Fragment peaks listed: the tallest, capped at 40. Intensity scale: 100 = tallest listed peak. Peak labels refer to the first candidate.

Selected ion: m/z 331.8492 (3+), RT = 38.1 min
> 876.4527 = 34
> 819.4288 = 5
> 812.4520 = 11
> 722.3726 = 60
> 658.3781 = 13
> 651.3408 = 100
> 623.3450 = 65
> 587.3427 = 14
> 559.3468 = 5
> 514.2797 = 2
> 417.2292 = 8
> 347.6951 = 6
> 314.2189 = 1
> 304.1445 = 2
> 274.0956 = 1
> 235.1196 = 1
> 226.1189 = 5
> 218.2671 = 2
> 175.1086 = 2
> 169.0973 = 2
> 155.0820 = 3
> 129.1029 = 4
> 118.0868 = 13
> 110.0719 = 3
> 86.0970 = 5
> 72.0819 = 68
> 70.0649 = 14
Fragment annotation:
* 70.0649 = immonium P
* 72.0819 = immonium V
* 86.0970 = immonium L/I
* 110.0719 = immonium H
* 118.0868 = y1
* 155.0820 = PG internal
* 169.0973 = AP internal
* 175.1086 = y2
* 226.1189 = APG internal
* 235.1196 = PH internal
* 304.1445 = b2
* 417.2292 = b3
* 514.2797 = b4
* 587.3427 = b5-64
* 623.3450 = a5
* 651.3408 = b5
* 658.3781 = b6-64
* 722.3726 = b6
* 812.4520 = b8-64
* 819.4288 = b7
* 876.4527 = b8
Likeliest peptide: RM[Oxidation]LPHAPGV
Confidence: almost certain
Modifications: oxidation on M2
Chemical formula: C43H72N14O11S
Theoretical neutral mass: 992.5226 Da
Explained intensity: 96%
Cleavages seen: 7 of 8
Order taken from the database: R1-M2

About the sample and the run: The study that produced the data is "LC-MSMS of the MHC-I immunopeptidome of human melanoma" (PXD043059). Sample: Homo sapiens. Recorded for this sample: extract: MHC class I immunoprecipitated peptides. The peptides went into the measurement without being digested by a protease. Measured on orbitrap.